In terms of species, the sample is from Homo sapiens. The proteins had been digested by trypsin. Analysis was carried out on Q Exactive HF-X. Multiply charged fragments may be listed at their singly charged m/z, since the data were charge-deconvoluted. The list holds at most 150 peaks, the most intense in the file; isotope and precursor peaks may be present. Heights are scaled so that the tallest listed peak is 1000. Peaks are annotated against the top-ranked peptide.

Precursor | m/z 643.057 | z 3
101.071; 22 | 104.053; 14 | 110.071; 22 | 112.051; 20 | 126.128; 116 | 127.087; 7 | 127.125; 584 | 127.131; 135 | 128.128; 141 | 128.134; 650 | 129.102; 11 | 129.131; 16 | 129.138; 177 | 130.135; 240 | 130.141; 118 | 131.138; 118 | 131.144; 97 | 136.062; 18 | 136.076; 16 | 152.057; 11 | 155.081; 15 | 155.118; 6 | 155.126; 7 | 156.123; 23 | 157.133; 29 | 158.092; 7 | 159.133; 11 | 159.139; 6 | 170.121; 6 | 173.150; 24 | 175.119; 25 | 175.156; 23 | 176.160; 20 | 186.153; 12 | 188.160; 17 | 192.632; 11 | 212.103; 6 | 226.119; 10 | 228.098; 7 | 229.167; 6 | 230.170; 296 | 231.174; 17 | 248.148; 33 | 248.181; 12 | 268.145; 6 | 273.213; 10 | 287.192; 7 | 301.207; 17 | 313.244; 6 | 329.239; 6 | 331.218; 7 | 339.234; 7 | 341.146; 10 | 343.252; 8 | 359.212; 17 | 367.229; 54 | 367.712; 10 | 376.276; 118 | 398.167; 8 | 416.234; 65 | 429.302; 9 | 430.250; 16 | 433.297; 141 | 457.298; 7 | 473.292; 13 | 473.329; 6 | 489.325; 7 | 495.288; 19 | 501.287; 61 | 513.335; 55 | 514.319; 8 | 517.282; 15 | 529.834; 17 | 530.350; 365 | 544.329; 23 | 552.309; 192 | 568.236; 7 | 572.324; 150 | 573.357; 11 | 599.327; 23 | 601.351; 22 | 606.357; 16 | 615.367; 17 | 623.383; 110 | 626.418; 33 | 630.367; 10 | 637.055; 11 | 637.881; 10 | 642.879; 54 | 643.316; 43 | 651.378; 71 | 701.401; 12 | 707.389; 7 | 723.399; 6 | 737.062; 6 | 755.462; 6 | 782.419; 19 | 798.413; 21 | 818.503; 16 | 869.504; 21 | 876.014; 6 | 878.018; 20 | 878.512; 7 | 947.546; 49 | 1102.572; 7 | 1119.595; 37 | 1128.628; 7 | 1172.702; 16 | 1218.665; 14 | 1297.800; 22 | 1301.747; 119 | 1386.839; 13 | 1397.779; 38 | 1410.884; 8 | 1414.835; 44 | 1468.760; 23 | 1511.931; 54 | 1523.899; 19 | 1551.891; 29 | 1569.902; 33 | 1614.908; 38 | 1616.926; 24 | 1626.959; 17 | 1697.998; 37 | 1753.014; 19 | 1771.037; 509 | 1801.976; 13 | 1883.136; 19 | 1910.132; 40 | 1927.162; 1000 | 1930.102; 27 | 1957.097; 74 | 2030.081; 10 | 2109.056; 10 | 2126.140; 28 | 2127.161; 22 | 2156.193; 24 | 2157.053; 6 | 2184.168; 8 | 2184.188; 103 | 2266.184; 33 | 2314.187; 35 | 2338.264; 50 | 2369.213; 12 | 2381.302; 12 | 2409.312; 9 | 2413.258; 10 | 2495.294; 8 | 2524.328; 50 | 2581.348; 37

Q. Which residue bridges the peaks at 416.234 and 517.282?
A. Difference 101.048, in line with threonine (T) (residue mass 101.048).

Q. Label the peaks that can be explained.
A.
m/z 1927.162: precursor
m/z 128.134: tag reporter
m/z 127.125: tag reporter
m/z 230.170: intact tag
m/z 130.135: tag reporter
m/z 129.138: tag reporter
m/z 128.128: tag reporter
m/z 127.131: tag reporter
m/z 1301.747: b8
m/z 131.138: tag reporter
m/z 376.276: y1
m/z 130.141: tag reporter
m/z 126.128: tag reporter
m/z 131.144: tag reporter
m/z 651.378: b8++
m/z 416.234: b2
m/z 513.335: y2
m/z 1511.931: y9
m/z 1414.835: b9
m/z 626.418: y3
m/z 1551.891: b10
m/z 110.071: Imm-H
m/z 1297.800: y7
m/z 869.504: y5
m/z 1523.899: a10
m/z 301.207: b1
m/z 231.174: intact tag isotope
m/z 529.834: b6++
m/z 1626.959: y10
m/z 129.131: tag reporter
m/z 1172.702: b7
m/z 517.282: b3
m/z 1386.839: a9
m/z 701.401: b5
m/z 637.055: precursor-H2O+++
m/z 630.367: b4
m/z 273.213: a1
m/z 1410.884: y8
m/z 755.462: y4

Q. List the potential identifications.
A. (tmt)-ADTIAK(tmt)NELHK(tmt) (99%)

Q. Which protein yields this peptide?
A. Septin-11 (SEPTIN11, Q9NVA2), residues 185 to 195.